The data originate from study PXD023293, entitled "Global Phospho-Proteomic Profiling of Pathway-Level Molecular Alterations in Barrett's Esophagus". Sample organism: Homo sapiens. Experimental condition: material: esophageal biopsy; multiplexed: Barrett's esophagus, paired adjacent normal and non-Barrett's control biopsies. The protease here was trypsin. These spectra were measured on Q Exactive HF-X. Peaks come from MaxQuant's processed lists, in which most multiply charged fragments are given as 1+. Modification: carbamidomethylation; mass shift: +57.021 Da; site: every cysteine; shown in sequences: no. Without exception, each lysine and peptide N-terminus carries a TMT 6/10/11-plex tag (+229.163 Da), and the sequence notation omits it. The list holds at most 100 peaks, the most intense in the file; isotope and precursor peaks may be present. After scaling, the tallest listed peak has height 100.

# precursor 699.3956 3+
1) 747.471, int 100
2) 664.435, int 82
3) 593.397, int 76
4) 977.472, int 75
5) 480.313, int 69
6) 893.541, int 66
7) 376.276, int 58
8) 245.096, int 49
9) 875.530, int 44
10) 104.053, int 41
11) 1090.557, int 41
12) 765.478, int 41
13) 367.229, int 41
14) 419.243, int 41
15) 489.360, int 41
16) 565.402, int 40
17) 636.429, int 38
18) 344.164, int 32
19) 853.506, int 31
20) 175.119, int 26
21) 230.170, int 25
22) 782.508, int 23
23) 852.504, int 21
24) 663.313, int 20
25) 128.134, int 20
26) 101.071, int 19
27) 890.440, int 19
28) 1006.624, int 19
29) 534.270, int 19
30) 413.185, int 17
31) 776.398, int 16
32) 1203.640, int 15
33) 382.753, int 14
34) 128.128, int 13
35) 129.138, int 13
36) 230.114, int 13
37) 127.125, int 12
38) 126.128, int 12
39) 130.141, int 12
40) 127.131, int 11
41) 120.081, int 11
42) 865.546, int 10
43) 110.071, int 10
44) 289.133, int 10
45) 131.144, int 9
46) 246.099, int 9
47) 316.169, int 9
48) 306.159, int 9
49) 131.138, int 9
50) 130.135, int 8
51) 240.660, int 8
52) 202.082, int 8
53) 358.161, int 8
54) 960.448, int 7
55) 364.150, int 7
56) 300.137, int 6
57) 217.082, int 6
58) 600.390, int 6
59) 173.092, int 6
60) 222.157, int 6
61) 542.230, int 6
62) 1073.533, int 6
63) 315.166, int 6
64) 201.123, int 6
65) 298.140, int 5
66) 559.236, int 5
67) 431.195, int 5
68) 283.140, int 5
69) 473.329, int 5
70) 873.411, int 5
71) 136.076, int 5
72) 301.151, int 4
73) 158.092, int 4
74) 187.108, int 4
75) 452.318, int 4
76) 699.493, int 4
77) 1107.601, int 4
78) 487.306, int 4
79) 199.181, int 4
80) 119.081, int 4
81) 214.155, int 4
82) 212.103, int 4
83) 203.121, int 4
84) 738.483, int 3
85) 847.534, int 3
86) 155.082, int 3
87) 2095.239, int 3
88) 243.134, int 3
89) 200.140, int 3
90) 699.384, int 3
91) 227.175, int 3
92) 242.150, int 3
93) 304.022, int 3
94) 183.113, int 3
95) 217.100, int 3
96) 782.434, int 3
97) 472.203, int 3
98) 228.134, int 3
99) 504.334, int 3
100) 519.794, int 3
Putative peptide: HLIATQLLSNLEDIMR
Confidence: 99%
Calculated monoisotopic mass: 2095.1663 Da
Precursor error: -0.6 ppm
Matched intensity: 72%
Bond coverage: 15 of 15
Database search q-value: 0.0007
Organism: Homo sapiens
Peak identities:
imm Q	101.07
imm M	104.05
imm H	110.07
reporter	126.13
reporter	127.13
reporter	127.13
reporter	128.13
reporter	128.13
reporter	129.14
reporter	130.14
reporter	130.14
reporter	131.14
reporter	131.14
int. AT-H2O	155.08
y1-NH3+	158.09
int. AT	173.09
y1+	175.12
int. LS-H2O	183.11
int. LI-CO	199.18
int. NL-CO	200.14
int. LS	201.12
int. SN	202.08
int. TQ-H2O	212.10
int. QL-CO	214.16
int. LI	227.18
int. NL	228.13
int. TQ	230.11
tag ion	230.17
b2++	240.66
int. QL	242.15
int. LE	243.13
int. ATQ-H2O	283.14
y2-NH3+	289.13
int. ATQ	301.15
y2+	306.16
int. LSN	315.17
int. LED	358.16
b1+	367.23
y3+	419.24
a2+	452.32
int. NLED	472.20
b2+	480.31
y4+	534.27
a3+	565.40
b3+	593.40
y5+	663.31
b4+	664.44
b5-H2O+	747.47
b5+	765.48
y6+	776.40
a6+	865.55
y7-NH3+	873.41
b6-H2O+	875.53
y7+	890.44
b6+	893.54
y8-NH3+	960.45
y8+	977.47
b7+	1006.62
y9-NH3+	1073.53
y9+	1090.56
y10+	1203.64